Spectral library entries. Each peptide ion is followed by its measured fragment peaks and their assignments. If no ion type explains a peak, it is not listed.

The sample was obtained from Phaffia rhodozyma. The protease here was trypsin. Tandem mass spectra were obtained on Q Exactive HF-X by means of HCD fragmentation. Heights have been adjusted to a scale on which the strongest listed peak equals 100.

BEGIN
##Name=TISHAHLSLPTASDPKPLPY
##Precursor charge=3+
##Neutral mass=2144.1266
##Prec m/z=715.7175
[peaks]
MZ 136.076 INT 14 (imm Y)
MZ 171.113 INT 17 (internal PT-28)
MZ 181.097 INT 10 (internal PT-18)
MZ 187.144 INT 41 (a2)
MZ 199.108 INT 14 (internal PT)
MZ 215.139 INT 15 (b2)
MZ 226.154 INT 27 (internal PK)
MZ 279.134 INT 100 (y2)
MZ 380.709 INT 13 (b7^2)
MZ 415.219 INT 20 (y7^2)
MZ 424.223 INT 33 (b8^2)
MZ 436.291 INT 32 (internal PKPL)
MZ 471.761 INT 16 (b9-18^2)
MZ 472.204 INT 18 (internal PTASD)
MZ 480.767 INT 9 (b9^2)
MZ 489.271 INT 17 (y4)
MZ 593.309 INT 17 (y11^2)
MZ 647.325 INT 17 (b6)
MZ 760.407 INT 17 (b7)
MZ 811.426 INT 13 (y7-18)
MZ 829.433 INT 31 (y7)
MZ 847.438 INT 28 (b8)
MZ 942.516 INT 31 (b9-18)
MZ 960.525 INT 23 (b9)
MZ 1088.554 INT 13 (y10)
MZ 1185.607 INT 12 (y11)
MZ 1431.728 INT 12 (b14)
END
Chance of being right: 99%

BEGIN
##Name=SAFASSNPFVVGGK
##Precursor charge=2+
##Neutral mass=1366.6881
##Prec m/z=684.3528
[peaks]
MZ 120.081 INT 100 (imm F)
MZ 129.102 INT 19 (y1-18)
MZ 131.082 INT 9 (a2)
MZ 147.113 INT 10 (y1)
MZ 159.076 INT 17 (b2)
MZ 261.155 INT 25 (y3)
MZ 288.134 INT 7 (b3-18)
MZ 306.145 INT 36 (b3)
MZ 344.197 INT 5 (internal PFV)
MZ 360.224 INT 27 (y4)
MZ 377.182 INT 7 (b4)
MZ 459.293 INT 10 (y5)
MZ 703.413 INT 38 (y7)
MZ 817.458 INT 13 (y8)
MZ 904.483 INT 16 (y9)
MZ 991.521 INT 33 (y10)
MZ 1062.557 INT 26 (y11)
END
Chance of being right: 99%